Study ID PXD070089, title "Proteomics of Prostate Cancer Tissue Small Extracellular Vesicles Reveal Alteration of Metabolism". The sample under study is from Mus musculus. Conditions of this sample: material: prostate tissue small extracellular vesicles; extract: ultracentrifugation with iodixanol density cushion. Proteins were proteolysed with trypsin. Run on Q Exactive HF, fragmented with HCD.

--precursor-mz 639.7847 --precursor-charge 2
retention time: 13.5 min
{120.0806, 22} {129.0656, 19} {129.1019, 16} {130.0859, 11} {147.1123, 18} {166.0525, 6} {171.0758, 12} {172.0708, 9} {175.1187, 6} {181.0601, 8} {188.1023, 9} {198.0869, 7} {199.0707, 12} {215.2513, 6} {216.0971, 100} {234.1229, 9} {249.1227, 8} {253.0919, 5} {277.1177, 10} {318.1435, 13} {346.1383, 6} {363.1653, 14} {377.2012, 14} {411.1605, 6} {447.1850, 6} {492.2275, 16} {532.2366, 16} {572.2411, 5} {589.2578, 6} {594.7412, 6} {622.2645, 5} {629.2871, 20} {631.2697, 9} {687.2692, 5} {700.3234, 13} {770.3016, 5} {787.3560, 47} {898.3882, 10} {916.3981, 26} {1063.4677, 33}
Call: TNFESAHDTEK [very strong]
Mods: none | Molecular formula: C53H79N15O22 | Monoisotopic mass: 1277.5524 Da | Share of listed intensity explained: 80% | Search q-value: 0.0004 | From protein: Protein-glutamine gamma-glutamyltransferase 4 (Tgm4, Q8BZH1) | Protein positions: 277-287 | Protein's organism: Mus musculus | Precursor neutral mass: 1277.555 Da | Order not shown by the fragments: T9-E10
Annotated peaks: [(120.0806, "F immonium"), (129.1019, "y1-H2O"), (130.0859, "y1-NH3"), (147.1123, "y1"), (188.1023, "a2"), (198.0869, "b2-H2O"), (199.0707, "b2-NH3"), (216.0971, "b2"), (249.1227, "FE-CO internal"), (253.0919, "HD internal"), (277.1177, "FE internal"), (346.1383, "b3-NH3"), (363.1653, "b3"), (377.2012, "y3"), (411.1605, "SAHD internal"), (492.2275, "y4"), (532.2366, "y9²⁺"), (589.2578, "y10²⁺"), (629.2871, "y5"), (631.2697, "precursor-NH3²⁺"), (700.3234, "y6"), (770.3016, "b7-NH3"), (787.3560, "y7"), (898.3882, "y8-H2O"), (916.3981, "y8"), (1063.4677, "y9")]